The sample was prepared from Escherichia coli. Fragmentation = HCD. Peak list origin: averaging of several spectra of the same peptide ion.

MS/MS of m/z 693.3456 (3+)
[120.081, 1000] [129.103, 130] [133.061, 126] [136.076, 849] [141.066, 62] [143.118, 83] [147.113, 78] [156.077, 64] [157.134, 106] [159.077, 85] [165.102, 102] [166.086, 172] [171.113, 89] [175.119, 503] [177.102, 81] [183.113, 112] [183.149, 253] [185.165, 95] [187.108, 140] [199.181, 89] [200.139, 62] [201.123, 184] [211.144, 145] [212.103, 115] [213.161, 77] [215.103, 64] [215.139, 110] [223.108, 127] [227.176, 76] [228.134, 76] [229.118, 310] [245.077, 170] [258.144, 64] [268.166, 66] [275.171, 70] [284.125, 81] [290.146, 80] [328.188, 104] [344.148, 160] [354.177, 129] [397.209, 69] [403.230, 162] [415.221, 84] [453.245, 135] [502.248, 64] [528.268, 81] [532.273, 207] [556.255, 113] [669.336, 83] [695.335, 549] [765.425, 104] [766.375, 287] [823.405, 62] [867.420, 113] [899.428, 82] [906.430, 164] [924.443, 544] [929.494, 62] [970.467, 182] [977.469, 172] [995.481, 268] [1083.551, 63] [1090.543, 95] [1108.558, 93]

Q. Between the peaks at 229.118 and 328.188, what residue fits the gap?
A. A difference of 99.070 is observed; it matches valine (V), residue mass 99.068.

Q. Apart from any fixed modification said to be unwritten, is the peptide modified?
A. Yes, this peptide has carbamidomethylation on C8.

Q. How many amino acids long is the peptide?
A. Residues: 20.

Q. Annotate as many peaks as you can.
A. 175.119 (y1), 290.146 (y2), 403.230 (y3), 532.273 (y4), 695.335 (y5), 766.375 (y6), 867.420 (y7), 924.443 (y8), 995.481 (y9), 1108.558 (y10), 229.118 (b2), 328.188 (b3), 415.221 (b4), 899.428 (b9), 970.467 (b10), 1083.551 (b11), 906.430 (y8-H2O), 977.469 (y9-H2O), 823.405 (y16-H2O(2+)), 397.209 (b4-H2O), 201.123 (a2), 141.066 (int. GT-H2O), 143.118 (int. LG-CO), 159.077 (int. GT), 171.113 (int. LG), 183.149 (int. PL-CO), 187.108 (int. VS), 211.144 (int. PL), 215.103 (int. DV), 268.166 (int. PLG), 556.255 (int. PLGC[+57.0215]GA), 136.076 (immonium Y)

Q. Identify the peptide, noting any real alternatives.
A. LDVSPLGC[+57.0215]GALAGTAYEIDR - very high